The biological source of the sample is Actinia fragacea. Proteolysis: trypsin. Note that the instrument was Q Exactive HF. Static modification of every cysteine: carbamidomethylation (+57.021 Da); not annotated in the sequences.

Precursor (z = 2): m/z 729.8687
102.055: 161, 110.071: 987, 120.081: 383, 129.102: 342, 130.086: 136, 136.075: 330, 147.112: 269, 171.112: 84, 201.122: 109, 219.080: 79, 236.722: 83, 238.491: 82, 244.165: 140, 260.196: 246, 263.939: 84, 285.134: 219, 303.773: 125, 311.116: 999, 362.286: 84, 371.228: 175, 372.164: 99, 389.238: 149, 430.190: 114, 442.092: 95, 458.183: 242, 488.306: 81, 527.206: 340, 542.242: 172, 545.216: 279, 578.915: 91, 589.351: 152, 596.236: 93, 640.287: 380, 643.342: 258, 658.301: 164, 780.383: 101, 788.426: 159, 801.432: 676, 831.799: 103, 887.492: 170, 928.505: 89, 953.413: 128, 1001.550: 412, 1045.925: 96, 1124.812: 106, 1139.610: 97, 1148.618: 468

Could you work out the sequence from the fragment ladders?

The neutral mass calculated from the precursor m/z 729.8687 and charge 2+ is 1457.723 Da.

y-ion ladder, read starting at the C-terminus, from H2O plus a proton (19.018):
y1 147.112: +128.094 = K
y2 260.196: +113.084 = L/I
y3 389.238: +129.042 = E
y4 488.306: +99.068 = V
y5 589.351: +101.045 = T
y7 801.432: +212.081 = a gap consistent with D + P
y9 1001.550: +200.118 = a gap consistent with L/I + S, or T + V
y10 1148.618: +147.068 = F
From the end of the y ladder to the whole peptide (MH+): 310.11 = a gap consistent with F + Y, or M(+15.99) + Y

b ions, from the N-terminus, starting at a proton (1.007):
b2 311.116: +310.109 = a gap consistent with M(+15.99) + Y
b3 458.183: +147.067 = F
b4 545.216: +87.033 = S
b5 658.301: +113.085 = L/I

These steps get as far as <310.109>FSL<212.081>TVELK, leaving the gaps open. L is written for L/I.

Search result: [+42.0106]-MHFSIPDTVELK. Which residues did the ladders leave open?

Gap 310.109 -> [+42.0106]-MH (310.110)
Gap 212.081 -> PD (212.080)
Total: 1457.722 Da calculated, 1457.723 Da from the precursor.

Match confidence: 0.99
Identified fragments: [(102.055, "imm(E)"), (110.071, "imm(H)"), (120.081, "imm(F)"), (129.102, "y1-H2O"), (130.086, "y1-NH3"), (147.112, "y1"), (201.122, "internal-SI"), (260.196, "y2"), (285.134, "internal-HF"), (311.116, "b2"), (371.228, "y3-H2O"), (372.164, "internal-HFS"), (389.238, "y3"), (430.190, "a3"), (458.183, "b3"), (488.306, "y4"), (527.206, "b4-H2O"), (542.242, "internal-PDTVE"), (545.216, "b4"), (589.351, "y5"), (640.287, "b5-H2O"), (643.342, "y11++"), (658.301, "b5"), (801.432, "y7"), (953.413, "b8-H2O"), (1001.550, "y9"), (1148.618, "y10")]